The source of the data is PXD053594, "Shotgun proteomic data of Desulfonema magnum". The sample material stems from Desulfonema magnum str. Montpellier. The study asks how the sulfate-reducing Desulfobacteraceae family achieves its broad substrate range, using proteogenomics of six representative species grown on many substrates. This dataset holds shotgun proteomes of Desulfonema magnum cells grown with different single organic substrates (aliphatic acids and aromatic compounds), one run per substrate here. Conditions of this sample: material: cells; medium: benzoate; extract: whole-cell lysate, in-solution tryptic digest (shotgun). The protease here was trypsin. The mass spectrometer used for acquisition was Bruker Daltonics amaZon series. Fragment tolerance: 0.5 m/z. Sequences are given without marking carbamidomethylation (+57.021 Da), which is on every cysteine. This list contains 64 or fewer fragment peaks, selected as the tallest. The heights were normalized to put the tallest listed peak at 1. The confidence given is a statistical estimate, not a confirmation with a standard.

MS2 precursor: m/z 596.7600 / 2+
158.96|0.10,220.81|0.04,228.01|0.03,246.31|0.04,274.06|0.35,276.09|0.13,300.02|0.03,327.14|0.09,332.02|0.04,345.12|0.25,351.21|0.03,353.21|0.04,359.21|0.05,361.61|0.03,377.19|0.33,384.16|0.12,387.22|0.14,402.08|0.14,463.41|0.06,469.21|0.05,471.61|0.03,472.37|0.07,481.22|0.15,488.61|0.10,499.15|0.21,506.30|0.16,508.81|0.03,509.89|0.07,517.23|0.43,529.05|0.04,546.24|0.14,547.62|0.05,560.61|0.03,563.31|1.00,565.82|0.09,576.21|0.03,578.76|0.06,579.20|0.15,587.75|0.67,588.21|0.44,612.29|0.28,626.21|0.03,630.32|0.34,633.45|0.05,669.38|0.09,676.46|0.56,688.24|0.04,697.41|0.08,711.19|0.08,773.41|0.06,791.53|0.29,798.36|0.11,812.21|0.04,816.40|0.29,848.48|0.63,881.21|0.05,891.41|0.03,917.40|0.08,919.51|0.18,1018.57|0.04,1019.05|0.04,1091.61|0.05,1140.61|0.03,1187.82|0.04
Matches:
* TGDAGDLGETTR [99%]
Molecular formula: C46H77N15O22; Error: -26.2 ppm; Intensity explained: 77%; Bonds covered: 11 of 11; Taxon: Desulfonema magnum; Order not fixed by the main ion series: none
Interpreted peaks:
y5: 563.31
precursor-H2O++: 587.75
y8: 848.48
y6: 676.46
b6: 517.23
b3: 274.06
b7: 630.32
y3: 377.19
b9: 816.40
y7: 791.53
b7-H2O: 612.29
b4: 345.12
b6-H2O: 499.15
y9: 919.51
y4: 506.30
y5-NH3 or y11++: 546.24
y7-H2O++: 387.22
b5: 402.08
y2: 276.09
b5-H2O: 384.16
b9-H2O: 798.36
b2: 158.96
b4-H2O: 327.14
b8-H2O: 669.38
b10: 917.40
y7-H2O: 773.41
y3-H2O: 359.21
y11: 1091.61
a3: 246.31
b11: 1018.57